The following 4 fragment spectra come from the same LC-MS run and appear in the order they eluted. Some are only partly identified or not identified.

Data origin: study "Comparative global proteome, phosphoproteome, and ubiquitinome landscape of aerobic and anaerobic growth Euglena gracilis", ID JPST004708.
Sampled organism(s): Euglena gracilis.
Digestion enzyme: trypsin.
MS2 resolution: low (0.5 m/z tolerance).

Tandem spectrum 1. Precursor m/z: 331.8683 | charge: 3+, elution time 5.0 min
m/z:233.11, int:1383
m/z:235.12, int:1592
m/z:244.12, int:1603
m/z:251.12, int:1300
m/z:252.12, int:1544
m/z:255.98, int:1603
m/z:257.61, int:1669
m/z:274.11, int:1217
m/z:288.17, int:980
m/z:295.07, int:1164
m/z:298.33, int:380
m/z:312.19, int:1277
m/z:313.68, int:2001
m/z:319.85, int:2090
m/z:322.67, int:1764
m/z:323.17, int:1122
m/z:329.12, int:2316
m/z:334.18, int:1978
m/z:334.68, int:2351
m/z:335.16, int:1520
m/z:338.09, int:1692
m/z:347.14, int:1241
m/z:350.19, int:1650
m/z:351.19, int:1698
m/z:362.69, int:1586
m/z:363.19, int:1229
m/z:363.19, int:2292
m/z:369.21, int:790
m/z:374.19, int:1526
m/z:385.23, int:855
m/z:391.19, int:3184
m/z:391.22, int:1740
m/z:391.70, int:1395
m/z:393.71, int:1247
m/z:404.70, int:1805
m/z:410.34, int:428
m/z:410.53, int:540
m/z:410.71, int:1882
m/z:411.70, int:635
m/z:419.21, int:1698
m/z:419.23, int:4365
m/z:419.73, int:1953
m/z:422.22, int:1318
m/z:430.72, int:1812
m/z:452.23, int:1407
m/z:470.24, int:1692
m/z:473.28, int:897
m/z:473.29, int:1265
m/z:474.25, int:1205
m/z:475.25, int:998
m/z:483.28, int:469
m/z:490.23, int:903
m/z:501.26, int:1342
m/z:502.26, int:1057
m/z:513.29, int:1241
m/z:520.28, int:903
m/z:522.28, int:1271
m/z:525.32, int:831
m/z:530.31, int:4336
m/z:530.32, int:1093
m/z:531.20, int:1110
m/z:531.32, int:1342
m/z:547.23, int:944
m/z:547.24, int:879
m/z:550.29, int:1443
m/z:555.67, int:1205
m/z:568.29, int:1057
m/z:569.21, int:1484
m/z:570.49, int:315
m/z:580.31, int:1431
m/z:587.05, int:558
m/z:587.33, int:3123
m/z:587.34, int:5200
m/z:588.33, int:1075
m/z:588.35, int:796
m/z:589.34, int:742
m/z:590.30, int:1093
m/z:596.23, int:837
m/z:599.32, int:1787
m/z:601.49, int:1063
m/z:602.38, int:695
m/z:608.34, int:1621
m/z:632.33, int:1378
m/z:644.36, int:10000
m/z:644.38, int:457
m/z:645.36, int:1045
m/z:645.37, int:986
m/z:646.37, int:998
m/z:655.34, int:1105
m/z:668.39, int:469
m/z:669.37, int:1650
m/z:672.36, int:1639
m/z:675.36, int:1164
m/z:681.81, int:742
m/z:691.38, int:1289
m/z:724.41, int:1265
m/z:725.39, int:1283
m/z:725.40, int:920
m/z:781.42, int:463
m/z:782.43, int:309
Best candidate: no reliable match

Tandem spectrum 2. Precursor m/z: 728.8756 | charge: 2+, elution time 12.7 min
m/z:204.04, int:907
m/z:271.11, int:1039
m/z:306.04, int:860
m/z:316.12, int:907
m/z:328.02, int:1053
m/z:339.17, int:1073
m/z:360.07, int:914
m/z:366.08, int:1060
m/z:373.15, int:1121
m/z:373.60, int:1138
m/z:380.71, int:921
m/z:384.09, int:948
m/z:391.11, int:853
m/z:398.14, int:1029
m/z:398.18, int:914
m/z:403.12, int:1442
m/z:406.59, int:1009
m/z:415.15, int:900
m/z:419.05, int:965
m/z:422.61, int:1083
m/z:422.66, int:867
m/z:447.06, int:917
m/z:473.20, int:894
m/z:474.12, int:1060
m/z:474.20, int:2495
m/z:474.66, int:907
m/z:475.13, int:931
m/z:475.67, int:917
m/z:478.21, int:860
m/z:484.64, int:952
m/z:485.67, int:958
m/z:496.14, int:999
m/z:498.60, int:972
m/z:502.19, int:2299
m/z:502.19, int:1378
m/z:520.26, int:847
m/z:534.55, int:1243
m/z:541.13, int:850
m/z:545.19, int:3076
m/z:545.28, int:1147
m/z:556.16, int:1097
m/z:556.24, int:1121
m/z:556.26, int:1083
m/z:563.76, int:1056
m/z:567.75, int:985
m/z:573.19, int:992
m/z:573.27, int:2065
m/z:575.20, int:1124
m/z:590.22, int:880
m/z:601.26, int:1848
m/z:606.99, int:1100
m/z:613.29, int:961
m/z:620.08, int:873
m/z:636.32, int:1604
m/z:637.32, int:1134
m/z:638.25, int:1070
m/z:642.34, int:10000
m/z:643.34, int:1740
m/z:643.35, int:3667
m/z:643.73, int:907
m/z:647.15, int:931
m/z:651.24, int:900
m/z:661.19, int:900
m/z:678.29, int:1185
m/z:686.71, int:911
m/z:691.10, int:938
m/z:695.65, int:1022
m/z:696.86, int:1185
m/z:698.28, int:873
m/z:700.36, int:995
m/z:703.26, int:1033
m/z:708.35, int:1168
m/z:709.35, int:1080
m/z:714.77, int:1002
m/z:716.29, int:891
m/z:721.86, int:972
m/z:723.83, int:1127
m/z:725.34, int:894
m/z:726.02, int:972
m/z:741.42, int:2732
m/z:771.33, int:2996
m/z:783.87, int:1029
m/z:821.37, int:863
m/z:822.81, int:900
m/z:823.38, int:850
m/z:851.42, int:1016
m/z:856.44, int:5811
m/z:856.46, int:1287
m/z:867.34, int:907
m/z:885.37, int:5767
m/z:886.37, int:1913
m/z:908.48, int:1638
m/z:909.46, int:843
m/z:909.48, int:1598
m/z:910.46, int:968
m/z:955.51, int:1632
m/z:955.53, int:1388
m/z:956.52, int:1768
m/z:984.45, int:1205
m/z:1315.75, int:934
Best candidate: GESEVVDVPK[+114.0429]QR (0.95)
Formula: C60H101N19O23
Cleavages seen: 7 of 11
Fragment ions: y3 545.19, y4 642.34, y5 741.42, y6 856.44, y7 955.51, y7^2+ 478.21, y11^2+ 700.36, b4 403.12, b5 502.19, b6 601.26, b7 716.29, b7-H2O 698.28, a5 474.20, y4 M+1 643.34

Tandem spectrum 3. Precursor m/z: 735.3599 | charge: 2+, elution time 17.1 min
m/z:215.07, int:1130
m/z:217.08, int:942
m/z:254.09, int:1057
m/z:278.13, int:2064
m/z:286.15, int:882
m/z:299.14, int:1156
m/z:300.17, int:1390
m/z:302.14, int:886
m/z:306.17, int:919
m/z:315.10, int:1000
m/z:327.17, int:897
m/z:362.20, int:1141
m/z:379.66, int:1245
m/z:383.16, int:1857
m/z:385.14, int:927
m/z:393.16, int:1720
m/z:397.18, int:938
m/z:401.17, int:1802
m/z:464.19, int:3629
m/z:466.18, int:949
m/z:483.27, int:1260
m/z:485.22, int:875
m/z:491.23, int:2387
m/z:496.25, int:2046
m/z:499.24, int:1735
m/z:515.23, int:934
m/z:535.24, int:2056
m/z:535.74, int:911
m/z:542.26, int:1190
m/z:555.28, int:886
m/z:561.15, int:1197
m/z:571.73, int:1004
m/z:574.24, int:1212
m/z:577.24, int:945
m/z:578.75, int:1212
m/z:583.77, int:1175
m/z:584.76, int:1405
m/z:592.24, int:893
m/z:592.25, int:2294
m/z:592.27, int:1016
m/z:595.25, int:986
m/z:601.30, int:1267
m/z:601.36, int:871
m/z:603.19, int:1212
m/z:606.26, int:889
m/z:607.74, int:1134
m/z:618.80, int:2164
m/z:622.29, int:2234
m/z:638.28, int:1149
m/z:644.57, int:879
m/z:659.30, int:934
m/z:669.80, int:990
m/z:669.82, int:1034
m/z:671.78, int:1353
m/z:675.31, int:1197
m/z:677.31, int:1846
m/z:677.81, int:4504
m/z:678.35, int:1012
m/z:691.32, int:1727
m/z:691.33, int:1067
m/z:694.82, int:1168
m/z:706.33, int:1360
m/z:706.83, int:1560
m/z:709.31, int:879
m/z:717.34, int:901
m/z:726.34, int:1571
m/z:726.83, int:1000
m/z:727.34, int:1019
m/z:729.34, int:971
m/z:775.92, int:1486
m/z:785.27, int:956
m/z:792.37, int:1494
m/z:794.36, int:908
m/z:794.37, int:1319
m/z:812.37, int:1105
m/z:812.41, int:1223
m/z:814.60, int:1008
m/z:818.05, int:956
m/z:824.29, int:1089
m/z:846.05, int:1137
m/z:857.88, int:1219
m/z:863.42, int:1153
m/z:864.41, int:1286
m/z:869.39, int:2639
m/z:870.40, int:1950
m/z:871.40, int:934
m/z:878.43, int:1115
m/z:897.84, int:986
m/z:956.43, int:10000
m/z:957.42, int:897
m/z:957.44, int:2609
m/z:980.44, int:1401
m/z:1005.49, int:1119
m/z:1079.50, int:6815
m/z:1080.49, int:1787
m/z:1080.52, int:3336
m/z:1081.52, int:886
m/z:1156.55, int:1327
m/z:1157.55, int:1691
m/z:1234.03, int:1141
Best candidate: no peptide assigned

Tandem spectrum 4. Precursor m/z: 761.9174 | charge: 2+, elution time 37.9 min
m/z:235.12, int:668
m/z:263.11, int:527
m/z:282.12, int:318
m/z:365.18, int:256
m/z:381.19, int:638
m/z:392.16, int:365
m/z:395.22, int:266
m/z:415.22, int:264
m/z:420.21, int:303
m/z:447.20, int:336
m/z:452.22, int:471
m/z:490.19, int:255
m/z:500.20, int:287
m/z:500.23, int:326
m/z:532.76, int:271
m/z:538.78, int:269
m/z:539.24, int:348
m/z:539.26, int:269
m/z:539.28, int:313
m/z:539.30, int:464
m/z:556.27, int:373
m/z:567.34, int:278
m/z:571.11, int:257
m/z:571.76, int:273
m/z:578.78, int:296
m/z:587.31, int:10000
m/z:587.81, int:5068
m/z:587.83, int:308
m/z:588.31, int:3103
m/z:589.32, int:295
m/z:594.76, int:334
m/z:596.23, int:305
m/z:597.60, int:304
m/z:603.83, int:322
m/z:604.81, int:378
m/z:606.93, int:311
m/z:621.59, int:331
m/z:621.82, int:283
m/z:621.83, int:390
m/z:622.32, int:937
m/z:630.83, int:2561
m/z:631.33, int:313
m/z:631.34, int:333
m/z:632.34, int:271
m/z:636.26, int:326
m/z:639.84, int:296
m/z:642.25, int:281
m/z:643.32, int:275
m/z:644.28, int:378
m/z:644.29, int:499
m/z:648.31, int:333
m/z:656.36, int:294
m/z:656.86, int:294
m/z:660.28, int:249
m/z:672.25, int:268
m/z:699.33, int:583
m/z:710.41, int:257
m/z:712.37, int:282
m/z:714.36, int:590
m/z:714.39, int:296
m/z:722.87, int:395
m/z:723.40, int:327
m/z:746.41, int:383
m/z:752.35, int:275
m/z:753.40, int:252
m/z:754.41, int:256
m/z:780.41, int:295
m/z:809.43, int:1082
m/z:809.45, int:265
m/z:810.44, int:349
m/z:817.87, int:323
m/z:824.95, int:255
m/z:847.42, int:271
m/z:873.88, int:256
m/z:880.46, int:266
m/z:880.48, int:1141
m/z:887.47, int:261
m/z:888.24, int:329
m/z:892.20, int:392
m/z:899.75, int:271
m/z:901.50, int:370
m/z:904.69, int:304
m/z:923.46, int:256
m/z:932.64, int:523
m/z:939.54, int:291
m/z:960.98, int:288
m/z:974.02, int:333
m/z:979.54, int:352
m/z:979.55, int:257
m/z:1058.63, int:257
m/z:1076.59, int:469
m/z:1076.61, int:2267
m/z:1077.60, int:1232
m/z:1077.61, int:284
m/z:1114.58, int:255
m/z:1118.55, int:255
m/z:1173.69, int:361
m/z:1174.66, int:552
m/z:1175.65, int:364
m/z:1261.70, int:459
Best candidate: VYSPPVASVTIAYR (0.95)
Formula: C71H111N17O20
Cleavages seen: 7 of 13
Fragment ions: y7 809.43, y8 880.48, y9 979.54, y10 1076.61, y11 1173.69, y11^2+ 587.31, y12^2+ 630.83, b2 263.11, b4 447.20, b7 714.36, b11 1114.58, y3-NH3 392.16, y10-H2O 1058.63, a2 235.12, y12-H2O^2+ or y12-NH3^2+ 622.32, y10 M+1 1077.60